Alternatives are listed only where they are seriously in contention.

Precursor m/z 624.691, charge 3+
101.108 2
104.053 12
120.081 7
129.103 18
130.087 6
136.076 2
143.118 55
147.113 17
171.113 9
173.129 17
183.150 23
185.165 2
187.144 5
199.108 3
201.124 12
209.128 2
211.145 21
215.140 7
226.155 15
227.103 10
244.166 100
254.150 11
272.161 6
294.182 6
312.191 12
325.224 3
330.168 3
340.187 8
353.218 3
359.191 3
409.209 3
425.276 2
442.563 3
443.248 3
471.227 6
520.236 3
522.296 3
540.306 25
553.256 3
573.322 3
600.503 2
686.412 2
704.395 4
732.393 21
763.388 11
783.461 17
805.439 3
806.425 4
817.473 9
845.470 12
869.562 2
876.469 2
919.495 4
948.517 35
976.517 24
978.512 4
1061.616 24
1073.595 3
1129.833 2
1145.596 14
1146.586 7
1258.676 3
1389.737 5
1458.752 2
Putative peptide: GITVLPEIMIPLTIDPK plus a sodium ion in place of a proton (+21.982 Da), site not determined
Probability correct: 0.90
Also possible: n/a
Protein match: Pyruvate, phosphate dikinase (HMPREF9195_01459, A0AA87NQM2)
Residues: 712-728
Measured neutral mass: 1871.051 Da
What each peak is:
ion	m/z
y1	147.113
y2	244.166
y3	359.191
y5	573.322
y6	686.412
y7	783.461
b2	171.113
b3	272.161
b7	732.393
b8	845.470
b9	976.517
y1-18	129.103
y1-17	130.087
y2-18	226.155
b3-18	254.150
b4-18	353.218
a2	143.118
a7	704.395
a9	948.517
internal TV-28	173.129
internal LP-28	183.150
internal IT-28	187.144
internal TV	201.124
internal LP	211.145
internal IT	215.140
internal PLT-18	294.182
internal PLT	312.191
internal TID	330.168
internal IPLT	425.276
internal LTID	443.248
internal PLTID	540.306
imm. K	101.108
imm. M	104.053

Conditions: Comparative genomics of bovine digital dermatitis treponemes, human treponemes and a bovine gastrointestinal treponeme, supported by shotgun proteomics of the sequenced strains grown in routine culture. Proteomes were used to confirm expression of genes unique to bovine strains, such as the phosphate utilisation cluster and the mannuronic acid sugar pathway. Sample details: organism: Treponema sp. T19; material: cell pellet. The protease here was trypsin. MS used: Q Exactive.